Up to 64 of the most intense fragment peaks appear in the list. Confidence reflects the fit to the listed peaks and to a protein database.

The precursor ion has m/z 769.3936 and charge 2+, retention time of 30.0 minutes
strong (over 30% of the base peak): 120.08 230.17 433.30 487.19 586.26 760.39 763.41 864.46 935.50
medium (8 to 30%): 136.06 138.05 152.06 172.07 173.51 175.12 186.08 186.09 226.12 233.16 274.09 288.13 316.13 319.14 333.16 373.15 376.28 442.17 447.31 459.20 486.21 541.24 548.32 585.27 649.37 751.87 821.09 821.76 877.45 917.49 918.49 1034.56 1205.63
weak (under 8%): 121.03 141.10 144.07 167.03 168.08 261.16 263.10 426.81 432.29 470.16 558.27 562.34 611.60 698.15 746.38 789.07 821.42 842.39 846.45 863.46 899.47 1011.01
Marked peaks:
120.08  imm. F
168.08  b_2-H2O
172.07  int(GN)
186.09  b_2
230.17  whole tag
316.13  b_3-NH3
319.14  int(FGN)
333.16  b_3
373.15  b_4-NH3
376.28  y_1
433.30  y_2
486.21  b_5-H2O
487.19  b_5-NH3
548.32  y_3
585.27  b_6-H2O
586.26  b_6-NH3
649.37  y_4
746.38  y_5-NH3
760.39  p-H2O^2+
763.41  y_5
846.45  y_6-H2O
864.46  y_6
917.49  y_7-H2O
935.50  y_7
1034.56  y_8
1205.63  y_10
Best hit: QGFGNVATNTDGK(+229.16) - confident
Calculated monoisotopic mass: 1536.7735 Da
Precursor mass error: -0.6 ppm
Cleavages seen: 10 of 12
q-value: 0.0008
Source protein: Fibrinogen beta chain (FGB, P02675)
Precursor neutral mass: 1536.773 Da
Order not fixed by the main ion series: Q1-G2, G4-N5

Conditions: Taxonomy: Homo sapiens. Sample details: material: pituitary tumour tissue; clinical group: non-functioning pituitary tumour; extract: TiO2 phosphopeptide enrichment; tmt channels: non-invasive/non-recurrent (126), invasive (127, 129), recurrent (130); fraction: bRPLC fraction 9. The protease here was trypsin. MS2 spectra: HCD, acquired on LTQ Orbitrap.